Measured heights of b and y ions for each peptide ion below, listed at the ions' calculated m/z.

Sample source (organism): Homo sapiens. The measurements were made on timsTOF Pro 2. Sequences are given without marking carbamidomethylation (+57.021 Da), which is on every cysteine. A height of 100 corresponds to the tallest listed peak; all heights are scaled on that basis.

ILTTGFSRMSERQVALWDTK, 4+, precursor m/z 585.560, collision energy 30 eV
  227.175=83 "b(2)+"
  248.160=100 "y(2)+"
  363.187=67 "y(3)+"
  549.267=47 "y(4)+"
  558.812=88 "y(9)++"
  662.351=46 "y(5)+"
  690.359=36 "b(12)++"
  732.369=95 "y(12)++"
  733.388=58 "y(6)+"
  955.981=84 "y(16)++"
  960.515=71 "y(8)+"
  1006.505=53 "y(17)++"
  1007.534=56 "b(9)+"
  1057.028=61 "y(18)++"

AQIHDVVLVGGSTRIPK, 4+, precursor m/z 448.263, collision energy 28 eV
  408.240=100 "y(8)++"
  450.246=35 "b(4)+"
  457.775=73 "y(9)++"
  565.273=39 "b(5)+"
  664.341=58 "b(6)+"
  758.452=40 "y(7)+"
  763.410=37 "b(7)+"
  815.473=56 "y(8)+"
  914.542=31 "y(9)+"
  1027.626=24 "y(10)+"

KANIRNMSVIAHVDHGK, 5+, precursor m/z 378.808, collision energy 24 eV
  341.193=62 "y(3)+"
  346.677=68 "y(6)++"
  349.209=65 "b(6)++"
  382.196=100 "y(7)++"
  414.729=90 "b(7)++"
  456.220=61 "y(4)+"
  458.245=85 "b(8)++"
  555.289=61 "y(5)+"
  654.330=47 "y(12)++"
  692.347=34 "y(6)+"
  763.385=60 "y(7)+"
  915.483=20 "b(8)+"

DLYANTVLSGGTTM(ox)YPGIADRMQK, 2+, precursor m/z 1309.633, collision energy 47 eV
  562.313=40 "y(4)+"
  677.340=80 "y(5)+"
  777.378=100 "b(7)+"
  890.462=33 "b(8)+"
  1015.535=40 "y(9)+"
  1034.515=63 "b(10)+"
  1325.634=47 "y(11)+"
  1440.667=76 "b(14)+"
  1584.751=55 "y(14)+"
  1603.731=40 "b(15)+"

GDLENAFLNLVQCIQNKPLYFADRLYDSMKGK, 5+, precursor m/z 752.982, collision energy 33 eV
  415.182=53 "b(4)+"
  529.225=63 "b(5)+"
  549.292=100 "y(9)++"
  600.262=49 "b(6)+"
  715.858=59 "y(12)++"
  747.331=37 "b(7)+"
  853.932=65 "y(14)++"
  860.415=53 "b(8)+"
  974.458=67 "b(9)+"
  1087.542=32 "b(10)+"
  1224.114=50 "y(20)++"

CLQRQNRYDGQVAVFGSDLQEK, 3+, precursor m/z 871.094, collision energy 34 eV
  478.746=64 "b(7)++"
  517.298=71 "y(4)+"
  617.791=76 "b(9)++"
  795.384=100 "b(13)++"
  923.447=27 "y(8)+"
  1047.992=68 "b(18)++"
  1169.580=45 "y(20)++"

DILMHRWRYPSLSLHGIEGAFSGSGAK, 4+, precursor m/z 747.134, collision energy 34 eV
  419.225=31 "y(5)+"
  473.243=18 "b(4)+"
  506.257=15 "y(6)+"
  540.770=56 "y(12)++"
  609.299=50 "y(13)++"
  636.327=56 "b(9)++"
  653.325=26 "y(7)+"
  724.362=25 "y(8)+"
  728.369=43 "b(11)++"
  766.403=22 "b(6)+"
  781.384=100 "y(9)+"
  828.427=32 "b(13)++"
  884.969=35 "b(14)++"
  910.427=30 "y(10)+"
  953.499=14 "b(15)++"
  1023.511=26 "y(11)+"
  1038.552=30 "b(17)++"
  1080.532=19 "y(12)+"

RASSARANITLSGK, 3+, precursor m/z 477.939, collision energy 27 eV
  404.250=95 "y(4)+"
  407.718=76 "b(8)++"
  464.260=100 "b(9)++"
  473.247=66 "b(5)+"
  514.783=77 "b(10)++"
  559.320=82 "y(11)++"
  571.325=81 "b(11)++"
  614.841=84 "b(12)++"
  618.382=22 "y(6)+"
  629.348=38 "b(6)+"
  638.354=88 "y(13)++"
  643.352=85 "b(13)++"
  803.462=59 "y(8)+"
  1204.664=43 "y(12)+"